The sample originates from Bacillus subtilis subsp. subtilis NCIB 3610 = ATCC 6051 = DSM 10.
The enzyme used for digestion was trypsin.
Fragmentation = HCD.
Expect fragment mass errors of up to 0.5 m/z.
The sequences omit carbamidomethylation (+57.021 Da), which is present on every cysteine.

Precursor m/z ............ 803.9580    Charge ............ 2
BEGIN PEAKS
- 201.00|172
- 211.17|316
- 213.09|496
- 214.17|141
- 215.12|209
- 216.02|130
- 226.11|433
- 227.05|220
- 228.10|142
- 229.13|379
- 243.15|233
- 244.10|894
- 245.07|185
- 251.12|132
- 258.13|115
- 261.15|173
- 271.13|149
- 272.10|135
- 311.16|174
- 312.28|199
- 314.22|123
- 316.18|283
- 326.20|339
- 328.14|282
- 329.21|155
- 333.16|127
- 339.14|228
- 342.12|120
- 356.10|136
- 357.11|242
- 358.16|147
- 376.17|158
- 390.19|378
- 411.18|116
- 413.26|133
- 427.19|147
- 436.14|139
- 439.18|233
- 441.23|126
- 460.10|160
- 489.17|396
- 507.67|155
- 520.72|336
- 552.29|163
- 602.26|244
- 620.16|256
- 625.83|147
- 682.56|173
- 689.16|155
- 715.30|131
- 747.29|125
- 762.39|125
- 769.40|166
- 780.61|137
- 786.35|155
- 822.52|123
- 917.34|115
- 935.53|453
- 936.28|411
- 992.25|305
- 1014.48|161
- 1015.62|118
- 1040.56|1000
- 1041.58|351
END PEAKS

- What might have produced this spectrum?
  ENLPLPDLIIIDGGK, 99%

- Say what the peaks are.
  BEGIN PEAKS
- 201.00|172 unassigned
- 211.17|316 unassigned
- 213.09|496 unassigned
- 214.17|141 unassigned
- 215.12|209 unassigned
- 216.02|130 unassigned
- 226.11|433 b2-H2O
- 227.05|220 unassigned
- 228.10|142 unassigned
- 229.13|379 unassigned
- 243.15|233 y3-H2O
- 244.10|894 b2
- 245.07|185 unassigned
- 251.12|132 unassigned
- 258.13|115 unassigned
- 261.15|173 y3
- 271.13|149 unassigned
- 272.10|135 unassigned
- 311.16|174 unassigned
- 312.28|199 unassigned
- 314.22|123 unassigned
- 316.18|283 unassigned
- 326.20|339 unassigned
- 328.14|282 unassigned
- 329.21|155 unassigned
- 333.16|127 unassigned
- 339.14|228 b3-H2O
- 342.12|120 unassigned
- 356.10|136 unassigned
- 357.11|242 b3
- 358.16|147 unassigned
- 376.17|158 y4
- 390.19|378 unassigned
- 411.18|116 unassigned
- 413.26|133 unassigned
- 427.19|147 unassigned
- 436.14|139 b4-H2O
- 439.18|233 unassigned
- 441.23|126 unassigned
- 460.10|160 unassigned
- 489.17|396 y5
- 507.67|155 unassigned
- 520.72|336 y10++
- 552.29|163 unassigned
- 602.26|244 y6
- 620.16|256 unassigned
- 625.83|147 y12++
- 682.56|173 y13++
- 689.16|155 unassigned
- 715.30|131 y7
- 747.29|125 unassigned
- 762.39|125 b7-NH3
- 769.40|166 unassigned
- 780.61|137 unassigned
- 786.35|155 unassigned
- 822.52|123 unassigned
- 917.34|115 unassigned
- 935.53|453 unassigned
- 936.28|411 unassigned
- 992.25|305 unassigned
- 1014.48|161 unassigned
- 1015.62|118 unassigned
- 1040.56|1000 y10
- 1041.58|351 y10 iso1
END PEAKS

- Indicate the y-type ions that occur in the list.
  y3, y4, y5, y6, y7, y10, y12 and y13.

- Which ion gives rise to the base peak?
  m/z 1040.56, ion y10, the last 10 residues (PDLIIIDGGK), charge 1+.